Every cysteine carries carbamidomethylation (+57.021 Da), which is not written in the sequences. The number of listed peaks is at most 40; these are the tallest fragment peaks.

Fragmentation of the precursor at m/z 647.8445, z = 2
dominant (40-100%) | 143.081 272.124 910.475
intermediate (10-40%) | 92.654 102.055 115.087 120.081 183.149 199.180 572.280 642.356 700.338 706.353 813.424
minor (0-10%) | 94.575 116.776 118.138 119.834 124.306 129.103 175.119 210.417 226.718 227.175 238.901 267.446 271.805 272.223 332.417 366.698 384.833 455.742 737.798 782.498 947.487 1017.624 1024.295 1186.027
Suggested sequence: AAEIPIQSFYR
Certainty: confident, 99%
Runners-up: none
Modified residues: none; Elemental formula: C60H91N15O17; Theoretical neutral mass: 1293.6717 Da; Precursor error: +2.1 ppm; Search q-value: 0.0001
Fragment matches: y7+ 910.48 | b3+ 272.12 | b2+ 143.08 | a2+ 115.09 | imm(E) 102.06 | imm(F) 120.08 | y5+ 700.34 | y6+ 813.42 | y4+ 572.28 | y7++ 455.74 | y1+ 175.12

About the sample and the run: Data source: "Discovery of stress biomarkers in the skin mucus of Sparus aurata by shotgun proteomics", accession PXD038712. Species sampled: Sparus aurata. Recorded for this sample: material: skin mucus; treatment: hypoxia. For digestion, trypsin was used. Data were collected on Q Exactive.